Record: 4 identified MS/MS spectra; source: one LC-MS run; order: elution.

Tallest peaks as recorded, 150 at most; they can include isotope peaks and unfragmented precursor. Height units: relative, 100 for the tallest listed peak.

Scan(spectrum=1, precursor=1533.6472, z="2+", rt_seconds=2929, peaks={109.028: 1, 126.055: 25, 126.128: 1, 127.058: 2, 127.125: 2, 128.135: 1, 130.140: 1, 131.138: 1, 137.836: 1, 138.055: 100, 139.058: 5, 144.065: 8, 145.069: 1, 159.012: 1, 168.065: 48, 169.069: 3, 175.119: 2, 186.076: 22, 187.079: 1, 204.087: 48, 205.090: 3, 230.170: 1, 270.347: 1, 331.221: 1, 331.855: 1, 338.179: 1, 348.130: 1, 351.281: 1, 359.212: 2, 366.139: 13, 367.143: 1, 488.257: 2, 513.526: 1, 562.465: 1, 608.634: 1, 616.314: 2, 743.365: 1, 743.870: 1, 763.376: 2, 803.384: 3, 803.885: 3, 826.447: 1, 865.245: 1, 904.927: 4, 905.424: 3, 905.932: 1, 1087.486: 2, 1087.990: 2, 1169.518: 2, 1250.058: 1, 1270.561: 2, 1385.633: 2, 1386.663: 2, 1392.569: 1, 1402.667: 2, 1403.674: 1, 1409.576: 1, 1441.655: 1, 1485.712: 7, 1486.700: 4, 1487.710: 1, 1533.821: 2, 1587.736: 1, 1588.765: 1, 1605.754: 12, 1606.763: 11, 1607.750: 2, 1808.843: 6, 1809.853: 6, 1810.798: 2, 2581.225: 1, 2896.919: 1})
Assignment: (tmt)-EEQFN(HexNAc5Hex4)STYR
Posterior probability: 0.90
Precursor error: -0.3 ppm; Backbone bonds with an ion: 5 of 8
Fragment assignments:
reporter 126.128
reporter 127.125
reporter 128.135
reporter 130.140
reporter 131.138
HexNAc fragment 138.055
HexNAc fragment isotope 139.058
HexNAc fragment 144.065
HexNAc fragment isotope 145.069
HexNAc-2H2O 168.065
HexNAc-2H2O isotope 169.069
y1 175.119
HexNAc-H2O 186.076
HexNAc-H2O isotope 187.079
HexNAc 204.087
HexNAc isotope 205.090
whole tag 230.170
b1 359.212
HexHexNAc 366.139
HexHexNAc isotope 367.143
b2 488.257
b3 616.314
b4 763.376
Y1++ 803.384
Y1++ isotope 803.885
Y2++ 904.927
Y2++ isotope 905.424
Y2++ 2nd isotope 905.932
Y0 1402.667
Y0 isotope 1403.674
Y1 1605.754
Y1 isotope 1606.763
Y2 1808.843
Y2 isotope 1809.853

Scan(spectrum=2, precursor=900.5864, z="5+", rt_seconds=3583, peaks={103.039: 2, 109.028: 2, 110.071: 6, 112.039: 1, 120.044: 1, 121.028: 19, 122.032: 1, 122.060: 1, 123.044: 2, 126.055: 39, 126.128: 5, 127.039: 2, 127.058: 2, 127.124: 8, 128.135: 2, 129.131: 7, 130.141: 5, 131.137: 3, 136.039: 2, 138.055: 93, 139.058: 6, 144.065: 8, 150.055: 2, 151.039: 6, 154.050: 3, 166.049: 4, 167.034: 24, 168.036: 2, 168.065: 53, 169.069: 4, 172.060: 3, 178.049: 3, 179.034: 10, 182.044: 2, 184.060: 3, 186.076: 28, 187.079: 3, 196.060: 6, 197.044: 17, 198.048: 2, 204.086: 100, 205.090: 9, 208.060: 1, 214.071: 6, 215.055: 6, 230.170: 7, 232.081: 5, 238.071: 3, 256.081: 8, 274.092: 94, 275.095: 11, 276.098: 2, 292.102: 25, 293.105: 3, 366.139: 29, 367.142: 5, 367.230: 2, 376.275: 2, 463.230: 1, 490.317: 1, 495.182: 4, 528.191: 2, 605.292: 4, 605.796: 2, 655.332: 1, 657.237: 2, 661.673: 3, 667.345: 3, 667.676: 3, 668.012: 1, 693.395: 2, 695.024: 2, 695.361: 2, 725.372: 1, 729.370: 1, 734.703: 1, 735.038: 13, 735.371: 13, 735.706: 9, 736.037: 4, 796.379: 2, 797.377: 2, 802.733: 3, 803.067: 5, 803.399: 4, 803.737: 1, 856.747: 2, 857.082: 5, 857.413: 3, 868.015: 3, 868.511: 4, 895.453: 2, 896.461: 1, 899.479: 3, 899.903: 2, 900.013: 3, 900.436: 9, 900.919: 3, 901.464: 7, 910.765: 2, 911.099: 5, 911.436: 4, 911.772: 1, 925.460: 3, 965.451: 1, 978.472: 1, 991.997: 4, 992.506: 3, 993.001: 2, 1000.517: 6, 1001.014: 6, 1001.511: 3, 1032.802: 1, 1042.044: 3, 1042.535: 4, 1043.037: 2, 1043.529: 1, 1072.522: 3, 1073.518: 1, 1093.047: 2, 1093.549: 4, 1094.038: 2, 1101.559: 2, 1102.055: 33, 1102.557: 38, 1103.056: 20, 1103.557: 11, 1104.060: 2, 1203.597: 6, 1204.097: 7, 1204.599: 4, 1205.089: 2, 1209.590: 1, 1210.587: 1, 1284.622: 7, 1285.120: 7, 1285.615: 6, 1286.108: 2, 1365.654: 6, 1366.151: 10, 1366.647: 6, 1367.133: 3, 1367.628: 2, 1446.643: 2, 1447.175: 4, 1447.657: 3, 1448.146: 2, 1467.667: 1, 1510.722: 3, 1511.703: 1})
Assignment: (tmt)-HTEQAEFHVSDNK(tmt), glycosylated (about 2499 Da of glycan, composition uncertain)
Posterior probability: 0.90
Fragment assignments:
immonium H 110.071
reporter 126.128
reporter 127.124
reporter 128.135
reporter 129.131
reporter 130.141
reporter 131.137
HexNAc fragment 138.055
HexNAc fragment isotope 139.058
HexNAc fragment 144.065
HexNAc-2H2O 168.065
HexNAc-2H2O isotope 169.069
HexNAc-H2O 186.076
HexNAc-H2O isotope 187.079
HexNAc 204.086
HexNAc isotope 205.090
whole tag 230.170
HexHexNAc 366.139
HexHexNAc isotope 367.142
b1 367.230
y1 376.275
b6++ 463.230
y2 490.317
Hex2HexNAc 528.191
b8++ 605.292
b8++ isotope 605.796
Y0+++ 667.345
Y0+++ isotope 667.676
Y0+++ 2nd isotope 668.012
b4 725.372
Y1+++ 735.038
Y1+++ isotope 735.371
Y1+++ 2nd isotope 735.706
Y1+++ 3rd isotope 736.037
Y2+++ 802.733
Y2+++ isotope 803.067
Y2+++ 2nd isotope 803.399
Y2+++ 3rd isotope 803.737
Y3+++ 856.747
Y3+++ isotope 857.082
Y3+++ 2nd isotope 857.413
Y4+++ 910.765
Y4+++ isotope 911.099
Y4+++ 2nd isotope 911.436
Y4+++ 3rd isotope 911.772
b6 925.460
Y0++ 1000.517
Y0++ isotope 1001.014
Y0++ 2nd isotope 1001.511
b7 1072.522
b7 isotope 1073.518
Y1++ 1102.055
Y1++ isotope 1102.557
Y1++ 2nd isotope 1103.056
Y1++ 3rd isotope 1103.557
Y2++ 1203.597
Y2++ isotope 1204.097
Y2++ 2nd isotope 1204.599
b8 1209.590
b8 isotope 1210.587
Y3++ 1284.622
Y3++ isotope 1285.120
Y3++ 2nd isotope 1285.615
Y3++ 3rd isotope 1286.108
Y4++ 1365.654
Y4++ isotope 1366.151
Y4++ 2nd isotope 1366.647
b11 1510.722

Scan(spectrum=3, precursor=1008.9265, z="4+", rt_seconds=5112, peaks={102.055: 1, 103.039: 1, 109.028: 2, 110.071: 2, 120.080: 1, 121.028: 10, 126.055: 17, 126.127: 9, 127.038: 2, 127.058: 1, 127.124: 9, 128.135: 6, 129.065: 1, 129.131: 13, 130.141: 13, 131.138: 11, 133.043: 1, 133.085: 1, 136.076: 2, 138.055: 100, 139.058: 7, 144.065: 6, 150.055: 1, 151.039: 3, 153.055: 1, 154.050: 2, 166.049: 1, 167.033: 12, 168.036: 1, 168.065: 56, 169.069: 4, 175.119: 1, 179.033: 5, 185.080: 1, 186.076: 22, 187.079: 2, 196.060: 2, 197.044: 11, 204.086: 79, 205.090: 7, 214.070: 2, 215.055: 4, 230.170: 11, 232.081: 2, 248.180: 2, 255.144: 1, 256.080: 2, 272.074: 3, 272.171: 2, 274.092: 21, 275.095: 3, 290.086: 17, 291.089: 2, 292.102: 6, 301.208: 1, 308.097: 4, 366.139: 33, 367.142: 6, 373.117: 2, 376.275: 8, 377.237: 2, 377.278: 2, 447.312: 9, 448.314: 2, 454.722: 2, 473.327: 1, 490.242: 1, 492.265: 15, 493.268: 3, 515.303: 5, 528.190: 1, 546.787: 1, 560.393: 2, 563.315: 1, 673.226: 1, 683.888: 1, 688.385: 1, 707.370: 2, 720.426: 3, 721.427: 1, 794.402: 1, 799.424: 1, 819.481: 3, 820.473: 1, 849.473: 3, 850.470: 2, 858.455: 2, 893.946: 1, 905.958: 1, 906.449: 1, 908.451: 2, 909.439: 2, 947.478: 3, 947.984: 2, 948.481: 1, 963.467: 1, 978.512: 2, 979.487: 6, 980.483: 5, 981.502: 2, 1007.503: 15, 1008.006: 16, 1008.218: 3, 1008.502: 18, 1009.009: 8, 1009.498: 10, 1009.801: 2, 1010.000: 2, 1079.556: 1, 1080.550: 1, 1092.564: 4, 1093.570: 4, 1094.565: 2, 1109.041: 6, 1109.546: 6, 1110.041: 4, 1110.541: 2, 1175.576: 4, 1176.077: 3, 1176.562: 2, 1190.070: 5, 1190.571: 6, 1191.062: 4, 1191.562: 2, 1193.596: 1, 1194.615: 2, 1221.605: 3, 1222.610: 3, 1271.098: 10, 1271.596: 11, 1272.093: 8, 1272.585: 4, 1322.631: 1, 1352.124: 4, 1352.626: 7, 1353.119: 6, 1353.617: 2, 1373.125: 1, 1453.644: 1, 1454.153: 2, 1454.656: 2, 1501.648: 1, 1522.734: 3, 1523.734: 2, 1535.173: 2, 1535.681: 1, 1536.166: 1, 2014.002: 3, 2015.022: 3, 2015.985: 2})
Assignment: (tmt)-FDPVTGEVN(HexNAc4Hex5NeuAc1NeuGc1)STYPR at M+1
Posterior probability: 0.90
Backbone bonds with an ion: 6 of 13; Protein: Hemopexin (HPX, Q3SZV7)
Fragment assignments:
immonium E 102.055
immonium F 120.080
reporter 126.127
reporter 127.124
reporter 128.135
reporter 129.131
reporter 130.141
reporter 131.138
immonium Y 136.076
HexNAc fragment 138.055
HexNAc fragment isotope 139.058
HexNAc fragment 144.065
HexNAc-2H2O 168.065
HexNAc-2H2O isotope 169.069
y1 175.119
HexNAc-H2O 186.076
HexNAc-H2O isotope 187.079
HexNAc 204.086
HexNAc isotope 205.090
whole tag 230.170
y2-NH3 255.144
y2 272.171
NeuAc-H2O 274.092
NeuAc-H2O isotope 275.095
NeuGc-H2O 290.086
NeuGc-H2O isotope 291.089
NeuAc 292.102
NeuGc 308.097
HexHexNAc 366.139
HexHexNAc isotope 367.142
b1 377.237
b2 492.265
b2 isotope 493.268
Hex2HexNAc 528.190
b4 688.385
Y0++ 905.958
Y2++ 1109.041
Y2++ isotope 1109.546
Y2++ 2nd isotope 1110.041
Y2++ 3rd isotope 1110.541
Y3++ 1190.070
Y3++ isotope 1190.571
y11 1222.610
Y4++ 1271.098
Y4++ isotope 1271.596
Y4++ 2nd isotope 1272.093
Y4++ 3rd isotope 1272.585
Y5++ 1352.124
Y5++ isotope 1352.626
Y5++ 2nd isotope 1353.119
Y5++ 3rd isotope 1353.617
b12-NH3 1522.734
b12-NH3 isotope 1523.734
Y1 2014.002
Y1 isotope 2015.022

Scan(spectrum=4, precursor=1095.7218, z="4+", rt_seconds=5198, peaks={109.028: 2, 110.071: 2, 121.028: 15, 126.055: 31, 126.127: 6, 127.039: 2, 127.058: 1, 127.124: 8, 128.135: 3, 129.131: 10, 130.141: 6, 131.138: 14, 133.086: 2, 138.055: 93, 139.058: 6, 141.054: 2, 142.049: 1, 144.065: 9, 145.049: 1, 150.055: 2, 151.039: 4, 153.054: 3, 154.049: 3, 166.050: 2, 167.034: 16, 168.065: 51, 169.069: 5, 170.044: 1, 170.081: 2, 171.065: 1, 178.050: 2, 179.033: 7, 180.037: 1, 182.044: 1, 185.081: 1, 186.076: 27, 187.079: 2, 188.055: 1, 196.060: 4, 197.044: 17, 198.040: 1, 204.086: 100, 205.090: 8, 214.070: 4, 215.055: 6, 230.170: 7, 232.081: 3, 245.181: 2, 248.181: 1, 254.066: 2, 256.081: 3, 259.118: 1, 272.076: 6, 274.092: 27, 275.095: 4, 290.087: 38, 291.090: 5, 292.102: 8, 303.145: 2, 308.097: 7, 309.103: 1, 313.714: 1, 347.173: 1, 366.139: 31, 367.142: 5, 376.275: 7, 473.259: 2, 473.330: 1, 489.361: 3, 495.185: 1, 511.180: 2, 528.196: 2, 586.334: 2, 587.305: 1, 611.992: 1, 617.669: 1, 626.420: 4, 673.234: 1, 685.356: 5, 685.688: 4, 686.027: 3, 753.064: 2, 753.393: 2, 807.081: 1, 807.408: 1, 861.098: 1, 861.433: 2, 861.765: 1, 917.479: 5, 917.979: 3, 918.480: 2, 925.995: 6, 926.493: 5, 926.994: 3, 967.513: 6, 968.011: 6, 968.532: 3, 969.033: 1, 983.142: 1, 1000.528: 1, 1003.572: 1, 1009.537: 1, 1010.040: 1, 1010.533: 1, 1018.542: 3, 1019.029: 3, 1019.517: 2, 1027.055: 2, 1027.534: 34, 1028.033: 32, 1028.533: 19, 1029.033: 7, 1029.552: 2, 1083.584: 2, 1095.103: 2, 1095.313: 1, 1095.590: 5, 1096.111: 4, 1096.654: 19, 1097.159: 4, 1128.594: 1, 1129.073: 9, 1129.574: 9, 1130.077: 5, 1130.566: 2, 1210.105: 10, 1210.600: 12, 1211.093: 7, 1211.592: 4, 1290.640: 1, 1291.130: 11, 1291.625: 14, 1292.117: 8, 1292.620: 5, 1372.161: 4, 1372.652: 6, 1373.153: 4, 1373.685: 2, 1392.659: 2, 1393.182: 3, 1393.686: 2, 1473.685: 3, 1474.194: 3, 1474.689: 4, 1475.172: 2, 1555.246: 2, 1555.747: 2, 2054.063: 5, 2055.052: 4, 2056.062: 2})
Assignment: (tmt)-NENFN(HexNAc4Hex5NeuAc1NeuGc2)FTEHLK(tmt) at M+1
Posterior probability: 0.90
Backbone bonds with an ion: 6 of 10; Protein: Haptoglobin (HP, Q2TBU0)
Fragment assignments:
immonium H 110.071
reporter 126.127
reporter 127.124
reporter 128.135
reporter 129.131
reporter 130.141
reporter 131.138
HexNAc fragment 138.055
HexNAc fragment isotope 139.058
HexNAc fragment 144.065
HexNAc-2H2O 168.065
HexNAc-2H2O isotope 169.069
HexNAc-H2O 186.076
HexNAc-H2O isotope 187.079
HexNAc 204.086
HexNAc isotope 205.090
whole tag 230.170
y2++ 245.181
NeuAc-H2O 274.092
NeuAc-H2O isotope 275.095
NeuGc-H2O 290.087
NeuGc-H2O isotope 291.090
NeuAc 292.102
NeuGc 308.097
NeuGc isotope 309.103
y3++ 313.714
HexHexNAc 366.139
HexHexNAc isotope 367.142
y1 376.275
b2 473.259
y2 489.361
Hex2HexNAc 528.196
b3 587.305
Y0+++ 617.669
y3 626.420
Y1+++ 685.356
Y1+++ isotope 685.688
Y1+++ 2nd isotope 686.027
Y2+++ 753.064
Y2+++ isotope 753.393
Y3+++ 807.081
Y4+++ 861.098
Y4+++ isotope 861.433
Y4+++ 2nd isotope 861.765
Y0++ 925.995
Y0++ isotope 926.493
Y0++ 2nd isotope 926.994
y6 1003.572
Y1++ 1027.534
Y1++ isotope 1028.033
Y1++ 2nd isotope 1028.533
Y1++ 3rd isotope 1029.033
Y2++ 1129.073
Y2++ isotope 1129.574
Y2++ 2nd isotope 1130.077
Y3++ 1210.105
Y3++ isotope 1210.600
Y3++ 2nd isotope 1211.093
Y3++ 3rd isotope 1211.592
Y4++ 1291.130
Y4++ isotope 1291.625
Y4++ 2nd isotope 1292.117
Y4++ 3rd isotope 1292.620
Y5++ 1372.161
Y5++ isotope 1372.652
Y5++ 2nd isotope 1373.153
Y1 2054.063
Y1 isotope 2055.052
Y1 2nd isotope 2056.062

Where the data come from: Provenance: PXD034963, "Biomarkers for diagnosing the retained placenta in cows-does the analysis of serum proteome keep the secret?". The analysed material came from Bos taurus. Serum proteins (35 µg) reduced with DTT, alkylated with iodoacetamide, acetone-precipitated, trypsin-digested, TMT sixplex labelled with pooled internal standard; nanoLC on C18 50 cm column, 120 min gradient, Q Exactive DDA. Conditions of this sample: material: serum; time: 12-24 h after calving; mixed groups: retained placenta and physiologic puerperium samples plus pooled internal standard. The protease used was trypsin. Acquisition was done on Q Exactive.